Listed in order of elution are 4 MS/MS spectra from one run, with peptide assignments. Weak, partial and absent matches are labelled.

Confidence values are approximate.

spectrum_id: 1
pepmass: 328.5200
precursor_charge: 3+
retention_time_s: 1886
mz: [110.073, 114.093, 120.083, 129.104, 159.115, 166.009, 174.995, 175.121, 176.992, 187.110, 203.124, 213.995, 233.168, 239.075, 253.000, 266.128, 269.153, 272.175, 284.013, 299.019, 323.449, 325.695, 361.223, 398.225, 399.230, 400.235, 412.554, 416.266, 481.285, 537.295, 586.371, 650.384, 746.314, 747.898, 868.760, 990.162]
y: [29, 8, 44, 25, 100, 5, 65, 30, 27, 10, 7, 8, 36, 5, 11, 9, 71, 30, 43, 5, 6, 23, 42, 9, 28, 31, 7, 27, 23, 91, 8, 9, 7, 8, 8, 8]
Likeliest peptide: SVFIHQPR (very high)
Fragment matches:
- 175.121: y1
- 272.175: y2
- 400.235: y3
- 537.295: y4
- 269.153: y4^2+
- 650.384: y5
- 325.695: y5^2+
- 399.230: y6^2+
- 187.110: b2
- 159.115: a2
- 266.128: internal HQ
- 398.225: internal FIH
- 110.073: imm(H)
- 120.083: imm(F)

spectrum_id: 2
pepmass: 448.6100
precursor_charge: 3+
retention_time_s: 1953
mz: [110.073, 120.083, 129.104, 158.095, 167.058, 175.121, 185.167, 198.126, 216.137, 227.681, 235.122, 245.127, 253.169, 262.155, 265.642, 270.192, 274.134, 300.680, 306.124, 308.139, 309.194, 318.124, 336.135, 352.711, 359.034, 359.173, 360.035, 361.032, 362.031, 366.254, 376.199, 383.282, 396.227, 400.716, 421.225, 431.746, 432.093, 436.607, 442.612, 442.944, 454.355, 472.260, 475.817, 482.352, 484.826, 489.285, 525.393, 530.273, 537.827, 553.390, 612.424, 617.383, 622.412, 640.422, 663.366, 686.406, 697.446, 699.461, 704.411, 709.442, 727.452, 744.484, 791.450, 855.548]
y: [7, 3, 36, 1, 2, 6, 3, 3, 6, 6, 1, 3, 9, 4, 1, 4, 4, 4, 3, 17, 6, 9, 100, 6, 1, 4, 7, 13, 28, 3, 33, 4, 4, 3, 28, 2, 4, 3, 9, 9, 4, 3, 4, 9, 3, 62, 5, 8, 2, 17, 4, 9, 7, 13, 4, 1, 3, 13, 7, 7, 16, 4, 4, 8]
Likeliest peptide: LRLVASSKINSR (very high)
Fragment matches:
- 175.121: y1
- 262.155: y2
- 376.199: y3
- 489.285: y4
- 617.383: y5
- 309.194: y5^2+
- 704.411: y6
- 352.711: y6^2+
- 791.450: y7
- 396.227: y7^2+
- 431.746: y8^2+
- 537.827: y10^2+
- 383.282: b3
- 482.352: b4
- 553.390: b5
- 640.422: b6
- 727.452: b7
- 855.548: b8
- 484.826: b9^2+
- 158.095: y1-17
- 245.127: y2-17
- 359.173: y3-17
- 472.260: y4-17
- 300.680: y5-17^2+
- 686.406: y6-18
- 253.169: b2-17
- 366.254: b3-17
- 622.412: b6-18
- 709.442: b7-18
- 475.817: b9-18^2+
- 454.355: a4
- 525.393: a5
- 612.424: a6
- 699.461: a7
- 442.612: prec-18^3+
- 442.944: prec-17^3+
- 198.126: internal SK-18
- 216.137: internal SK

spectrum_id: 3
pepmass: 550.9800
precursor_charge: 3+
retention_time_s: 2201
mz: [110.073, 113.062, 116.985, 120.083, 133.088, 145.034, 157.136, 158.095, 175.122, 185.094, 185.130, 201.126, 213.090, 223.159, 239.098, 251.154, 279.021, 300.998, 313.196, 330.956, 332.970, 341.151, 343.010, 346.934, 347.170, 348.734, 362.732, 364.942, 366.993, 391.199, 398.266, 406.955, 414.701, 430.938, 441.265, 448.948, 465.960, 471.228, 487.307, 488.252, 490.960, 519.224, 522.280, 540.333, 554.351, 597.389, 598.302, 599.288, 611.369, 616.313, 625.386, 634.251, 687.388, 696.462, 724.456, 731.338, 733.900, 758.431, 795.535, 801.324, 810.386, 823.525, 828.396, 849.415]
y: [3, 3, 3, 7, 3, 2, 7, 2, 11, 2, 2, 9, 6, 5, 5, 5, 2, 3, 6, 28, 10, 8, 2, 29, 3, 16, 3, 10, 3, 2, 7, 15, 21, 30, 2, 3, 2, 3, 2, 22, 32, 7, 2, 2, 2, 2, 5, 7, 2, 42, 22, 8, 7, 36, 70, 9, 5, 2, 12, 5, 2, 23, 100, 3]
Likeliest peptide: IKRINVVPDQPSER (high)
Fragment matches:
- 175.122: y1
- 391.199: y3
- 488.252: y4
- 616.313: y5
- 731.338: y6
- 828.396: y7
- 414.701: y7^2+
- 158.095: y1-17
- 471.228: y4-17
- 598.302: y5-18
- 599.288: y5-17
- 810.386: y7-18
- 341.151: internal PDQ

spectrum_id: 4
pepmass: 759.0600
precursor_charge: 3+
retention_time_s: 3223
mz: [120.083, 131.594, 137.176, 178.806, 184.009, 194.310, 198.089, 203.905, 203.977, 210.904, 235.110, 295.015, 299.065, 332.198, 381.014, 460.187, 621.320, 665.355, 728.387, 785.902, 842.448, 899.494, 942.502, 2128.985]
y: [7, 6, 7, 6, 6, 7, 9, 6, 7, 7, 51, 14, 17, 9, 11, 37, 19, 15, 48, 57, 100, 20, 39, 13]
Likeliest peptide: DFQSILDTLGGPGERERATVL via the M+1 peak (low) / DFQ(deam)SILDTLGGPGERERATVL (very low)
A deamidated peptide is hard to tell from a heavier isotope of the unmodified one.
Fragment matches, assuming the first:
- 728.387: y14^2+
- 785.902: y15^2+
- 842.448: y16^2+
- 942.502: y18^2+
- 460.187: b4-18
- 235.110: a2
- 120.083: imm(F)

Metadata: Sample: Homo sapiens. Peptides were fragmented with HCD.